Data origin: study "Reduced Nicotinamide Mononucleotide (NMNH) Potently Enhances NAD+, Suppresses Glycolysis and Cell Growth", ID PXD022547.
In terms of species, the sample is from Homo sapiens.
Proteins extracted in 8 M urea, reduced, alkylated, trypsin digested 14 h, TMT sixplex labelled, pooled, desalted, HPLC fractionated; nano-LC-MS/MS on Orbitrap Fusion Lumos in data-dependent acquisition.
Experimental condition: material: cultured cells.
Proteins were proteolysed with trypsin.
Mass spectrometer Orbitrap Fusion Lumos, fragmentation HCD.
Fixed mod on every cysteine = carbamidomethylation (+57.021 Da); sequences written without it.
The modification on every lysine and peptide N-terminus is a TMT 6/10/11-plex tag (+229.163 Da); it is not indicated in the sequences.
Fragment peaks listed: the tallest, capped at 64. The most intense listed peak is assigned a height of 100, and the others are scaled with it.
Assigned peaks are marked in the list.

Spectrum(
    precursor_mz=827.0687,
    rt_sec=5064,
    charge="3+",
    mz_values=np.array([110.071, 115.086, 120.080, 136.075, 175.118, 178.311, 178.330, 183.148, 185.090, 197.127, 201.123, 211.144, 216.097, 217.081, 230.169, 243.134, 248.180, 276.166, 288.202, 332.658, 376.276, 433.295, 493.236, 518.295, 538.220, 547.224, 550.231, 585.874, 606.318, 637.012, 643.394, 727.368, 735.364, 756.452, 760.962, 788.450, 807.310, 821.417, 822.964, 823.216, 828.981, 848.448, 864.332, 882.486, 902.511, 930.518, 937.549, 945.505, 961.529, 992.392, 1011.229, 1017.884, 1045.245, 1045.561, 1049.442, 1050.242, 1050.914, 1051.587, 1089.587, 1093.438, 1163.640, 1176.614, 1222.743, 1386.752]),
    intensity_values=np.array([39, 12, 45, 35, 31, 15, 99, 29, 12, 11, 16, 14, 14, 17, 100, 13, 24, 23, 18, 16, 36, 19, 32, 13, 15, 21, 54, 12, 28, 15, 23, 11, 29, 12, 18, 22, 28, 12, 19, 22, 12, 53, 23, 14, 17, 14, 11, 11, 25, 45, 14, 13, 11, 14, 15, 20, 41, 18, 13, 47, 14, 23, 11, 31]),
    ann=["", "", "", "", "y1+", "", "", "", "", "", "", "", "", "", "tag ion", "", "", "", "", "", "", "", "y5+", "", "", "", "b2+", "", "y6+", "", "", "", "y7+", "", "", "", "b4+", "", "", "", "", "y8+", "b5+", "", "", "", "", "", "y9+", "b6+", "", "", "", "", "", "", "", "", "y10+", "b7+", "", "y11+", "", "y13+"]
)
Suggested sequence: CCPCGQTPLSQLLELGSSSR
Chance of being right: 99%
Modified residues: only the fixed ones; Formula: C98[13C]4H172N29[15N]O35S3; Calculated monoisotopic mass: 2478.1868 Da; Intensity explained: 37%; Bond coverage: 13 of 19; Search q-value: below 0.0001; Protein's organism: Homo sapiens; Order not shown by the fragments: C1-C2, P3-C4, P8-L9, G16-S19